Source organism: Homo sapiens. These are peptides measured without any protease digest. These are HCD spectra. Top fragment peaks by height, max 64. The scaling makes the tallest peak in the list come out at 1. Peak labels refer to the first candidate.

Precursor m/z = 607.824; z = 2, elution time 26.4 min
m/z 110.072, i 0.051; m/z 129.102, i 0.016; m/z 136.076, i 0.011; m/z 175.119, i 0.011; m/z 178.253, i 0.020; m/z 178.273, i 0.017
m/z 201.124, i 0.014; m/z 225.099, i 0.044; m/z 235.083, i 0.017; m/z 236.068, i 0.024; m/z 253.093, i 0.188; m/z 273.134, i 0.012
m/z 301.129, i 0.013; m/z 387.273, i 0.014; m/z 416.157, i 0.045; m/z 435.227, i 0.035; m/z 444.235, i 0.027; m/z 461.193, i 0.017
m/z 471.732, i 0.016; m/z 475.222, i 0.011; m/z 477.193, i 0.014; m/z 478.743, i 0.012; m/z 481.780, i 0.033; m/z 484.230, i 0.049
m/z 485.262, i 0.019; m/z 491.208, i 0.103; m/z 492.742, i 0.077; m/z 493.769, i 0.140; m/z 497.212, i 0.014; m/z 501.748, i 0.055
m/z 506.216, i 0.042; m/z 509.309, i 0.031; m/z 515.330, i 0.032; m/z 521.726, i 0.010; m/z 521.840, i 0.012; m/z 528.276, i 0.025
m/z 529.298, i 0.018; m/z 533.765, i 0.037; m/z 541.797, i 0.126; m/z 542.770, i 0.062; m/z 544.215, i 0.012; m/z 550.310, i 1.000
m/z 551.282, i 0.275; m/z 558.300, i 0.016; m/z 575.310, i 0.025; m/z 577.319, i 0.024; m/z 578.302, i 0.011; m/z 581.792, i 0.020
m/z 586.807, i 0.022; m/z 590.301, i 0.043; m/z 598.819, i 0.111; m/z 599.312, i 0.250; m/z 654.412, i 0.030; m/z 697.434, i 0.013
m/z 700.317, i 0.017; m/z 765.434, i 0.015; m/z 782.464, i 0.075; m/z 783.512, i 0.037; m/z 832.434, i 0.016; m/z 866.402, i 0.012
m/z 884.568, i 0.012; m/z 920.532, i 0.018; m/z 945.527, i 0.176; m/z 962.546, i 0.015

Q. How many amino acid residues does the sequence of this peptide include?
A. 9 residues long.

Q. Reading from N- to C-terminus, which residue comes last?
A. Leucine or isoleucine (L/I)

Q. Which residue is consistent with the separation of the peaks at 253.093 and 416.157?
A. A gap of 163.064 fits tyrosine (Y), residue mass 163.063.

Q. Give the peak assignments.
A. 110.072 immonium H; 136.076 immonium Y; 225.099 a2; 235.083 b2-18; 253.093 b2; 273.134 internal-HY-28; 301.129 internal-HY; 387.273 y3; 416.157 b3; 481.780 y7(2+); 484.230 b7-17(2+); 492.742 b7(2+); 515.330 y4; 533.765 b8-17(2+); 541.797 y8-17(2+); 544.215 b4; 550.310 y8(2+); 598.819 precursor-18(2+); 599.312 precursor-17(2+); 654.412 y5-17; 700.317 b5; 782.464 y6-17; 945.527 y7-17; 962.546 y7

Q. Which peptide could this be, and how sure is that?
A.
1) DHYQRQRVL, 99%

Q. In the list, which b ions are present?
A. b2, b3, b4, b5 and b7.